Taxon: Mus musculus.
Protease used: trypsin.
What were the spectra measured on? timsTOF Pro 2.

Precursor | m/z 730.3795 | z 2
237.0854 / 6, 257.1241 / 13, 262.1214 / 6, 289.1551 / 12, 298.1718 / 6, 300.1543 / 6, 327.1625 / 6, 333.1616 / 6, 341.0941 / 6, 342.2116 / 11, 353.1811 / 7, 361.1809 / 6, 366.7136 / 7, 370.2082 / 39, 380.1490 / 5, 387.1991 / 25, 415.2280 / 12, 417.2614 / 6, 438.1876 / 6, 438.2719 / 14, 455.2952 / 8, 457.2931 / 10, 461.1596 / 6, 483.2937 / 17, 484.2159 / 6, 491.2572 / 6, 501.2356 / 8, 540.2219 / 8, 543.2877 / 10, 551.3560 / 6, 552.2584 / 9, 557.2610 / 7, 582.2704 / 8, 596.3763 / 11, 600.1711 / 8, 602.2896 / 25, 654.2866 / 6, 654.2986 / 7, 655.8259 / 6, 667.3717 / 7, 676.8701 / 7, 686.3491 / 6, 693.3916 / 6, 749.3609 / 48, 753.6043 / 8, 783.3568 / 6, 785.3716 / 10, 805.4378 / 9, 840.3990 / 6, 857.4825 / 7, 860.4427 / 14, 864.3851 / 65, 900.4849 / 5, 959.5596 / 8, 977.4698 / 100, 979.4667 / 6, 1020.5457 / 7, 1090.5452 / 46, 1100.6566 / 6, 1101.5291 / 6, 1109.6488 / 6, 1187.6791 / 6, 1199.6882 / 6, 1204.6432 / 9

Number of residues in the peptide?
Its length is 13 residues.

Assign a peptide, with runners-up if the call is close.
1. AANLLLDFTNPDR [confident]

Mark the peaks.
387.1991,y3
602.2896,y5
749.3609,y6
864.3851,y7
977.4698,y8
1090.5452,y9
257.1241,b3
370.2082,b4
483.2937,b5
596.3763,b6
484.2159,y4-17
686.3491,y12-17^2+
353.1811,b4-17
693.3916,b7-18
342.2116,a4
455.2952,a5

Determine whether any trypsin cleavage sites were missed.
None present.

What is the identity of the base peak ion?
Ion: y8. m/z: 977.4698. Corresponds to the last 8 residues (LDFTNPDR), charge 1+.